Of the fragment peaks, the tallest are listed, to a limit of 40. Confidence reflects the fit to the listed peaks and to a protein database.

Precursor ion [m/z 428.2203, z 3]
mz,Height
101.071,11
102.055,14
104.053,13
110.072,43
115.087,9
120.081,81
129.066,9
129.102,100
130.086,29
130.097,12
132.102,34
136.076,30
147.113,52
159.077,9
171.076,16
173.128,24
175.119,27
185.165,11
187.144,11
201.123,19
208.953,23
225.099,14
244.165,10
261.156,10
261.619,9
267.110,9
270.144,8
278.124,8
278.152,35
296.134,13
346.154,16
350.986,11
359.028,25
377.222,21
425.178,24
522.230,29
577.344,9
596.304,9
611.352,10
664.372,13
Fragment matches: 147.113 = y1; 278.152 = y2; 377.222 = y3; 664.372 = y6; 159.077 = b2; 296.134 = b3; 425.178 = b4; 522.230 = b5; 261.619 = b5^2; 129.102 = y1-H2O; 130.086 = y1-NH3; 278.124 = b3-H2O; 102.055 = imm. E; 104.053 = imm. M; 110.072 = imm. H
Putative peptide: ASHEPPSSLVMK
Estimated confidence: firm, 99%
PTMs: none
Matched intensity: 48%
Bond coverage: 8 of 11
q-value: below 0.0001
Protein match: Lamin Dm0 (Lam, P08928)
Protein's organism: Drosophila melanogaster
Neutral mass: 1281.639 Da

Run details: The biological material was derived from Drosophila melanogaster. Proteolysis was carried out with trypsin. The peptide ions were fragmented by HCD; the mass spectrometer was Q Exactive.